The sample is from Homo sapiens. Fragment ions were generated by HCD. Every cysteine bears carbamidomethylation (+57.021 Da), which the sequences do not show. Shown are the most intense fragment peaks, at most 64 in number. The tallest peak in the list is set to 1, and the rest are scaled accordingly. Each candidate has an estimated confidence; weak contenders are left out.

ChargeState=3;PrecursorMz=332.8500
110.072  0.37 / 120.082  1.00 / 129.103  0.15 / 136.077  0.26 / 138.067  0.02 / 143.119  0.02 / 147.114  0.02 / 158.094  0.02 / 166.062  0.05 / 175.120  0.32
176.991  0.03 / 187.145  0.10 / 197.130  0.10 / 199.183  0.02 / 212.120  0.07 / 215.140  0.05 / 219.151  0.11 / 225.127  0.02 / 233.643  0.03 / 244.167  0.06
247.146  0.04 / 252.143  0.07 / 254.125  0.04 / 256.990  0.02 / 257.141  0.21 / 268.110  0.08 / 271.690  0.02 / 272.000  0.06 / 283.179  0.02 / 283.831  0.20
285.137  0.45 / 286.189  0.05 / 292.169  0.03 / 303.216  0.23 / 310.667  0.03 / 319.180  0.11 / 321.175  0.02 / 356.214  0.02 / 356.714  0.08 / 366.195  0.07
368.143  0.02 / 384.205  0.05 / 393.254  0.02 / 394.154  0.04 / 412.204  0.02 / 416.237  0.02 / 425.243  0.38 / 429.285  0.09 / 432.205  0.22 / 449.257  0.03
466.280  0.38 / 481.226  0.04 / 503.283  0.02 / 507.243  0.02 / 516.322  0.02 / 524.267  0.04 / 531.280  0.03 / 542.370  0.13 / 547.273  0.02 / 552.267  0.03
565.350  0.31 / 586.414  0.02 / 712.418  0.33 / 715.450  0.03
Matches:
#1 FHFVYKR - good, 90%
Mods: none
Formula: C50H69N13O9
Calculated mass: 995.5341 Da
Error: -6.0 ppm
Intensity explained: 75%
Bond coverage: 6 of 6
Source protein: Ras and Rab interactor 2 (RIN2, Q8WYP3)
Order taken from the database: none
Fragment matches:
mz,ion
175.120,y1
303.216,y2
466.280,y3
233.643,y3++
565.350,y4
283.179,y4++
712.418,y5
356.714,y5++
425.243,y6++
283.831,y6+++
285.137,b2
432.205,b3
531.280,b4
158.094,y1-NH3
286.189,y2-NH3
449.257,y3-NH3
225.127,y3-NH3++
257.141,a2
503.283,a4
219.151,internal-FV-CO
247.146,internal-FV
292.169,internal-YK
384.205,internal-HFV
547.273,internal-HFVY
110.072,imm. H
120.082,imm. F
136.077,imm. Y